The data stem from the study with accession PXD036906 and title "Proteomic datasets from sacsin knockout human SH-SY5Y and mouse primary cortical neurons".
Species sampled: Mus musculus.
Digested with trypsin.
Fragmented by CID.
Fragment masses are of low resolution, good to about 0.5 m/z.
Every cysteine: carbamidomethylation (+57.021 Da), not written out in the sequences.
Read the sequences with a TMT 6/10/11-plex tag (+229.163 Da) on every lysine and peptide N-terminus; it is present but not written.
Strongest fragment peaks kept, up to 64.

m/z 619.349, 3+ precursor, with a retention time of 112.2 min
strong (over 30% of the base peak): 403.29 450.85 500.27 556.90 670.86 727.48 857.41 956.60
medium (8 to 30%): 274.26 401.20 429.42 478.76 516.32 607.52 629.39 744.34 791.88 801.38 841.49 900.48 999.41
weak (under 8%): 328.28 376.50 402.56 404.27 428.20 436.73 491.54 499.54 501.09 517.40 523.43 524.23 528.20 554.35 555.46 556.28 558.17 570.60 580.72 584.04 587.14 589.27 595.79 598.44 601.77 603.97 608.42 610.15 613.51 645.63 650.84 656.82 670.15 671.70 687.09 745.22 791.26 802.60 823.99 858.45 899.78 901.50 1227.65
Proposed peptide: QAEENVVIDILEVR (99%)
Modifications: only the fixed ones
Elemental formula: C78[13C]4H139N20[15N]O27
Backbone bonds with an ion: 10 of 13
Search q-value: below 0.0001
Protein match: VPS10 domain-containing receptor SorCS2 (Sorcs2, Q9EPR5)
Residues: 436-449
Measured neutral mass: 1855.025 Da
Residues the ladder does not order: Q1-E3, E4-N5
Matched peaks: 274.26 is y_2 | 403.29 is y_3 | 516.32 is y_4 | 629.39 is y_5 | 744.34 is y_6 | 857.41 is y_7 | 956.60 is y_8 | 478.76 is y_8++ | 558.17 is b_3 | 801.38 is b_5 | 900.48 is b_6 | 450.85 is b_6++ | 999.41 is b_7 | 500.27 is b_7++ | 556.90 is b_8++ | 1227.65 is b_9 | 670.86 is b_10++ | 727.48 is b_11++ | 791.88 is b_12++ | 841.49 is b_13++ | 401.20 is a_2 or b_5++ | 429.42 is y_7++ or b_2 | 613.51 is p-H2O+++ | 404.27 is y_3 isotope | 517.40 is y_4 isotope | 745.22 is y_6 isotope | 858.45 is y_7 isotope | 901.50 is b_6 isotope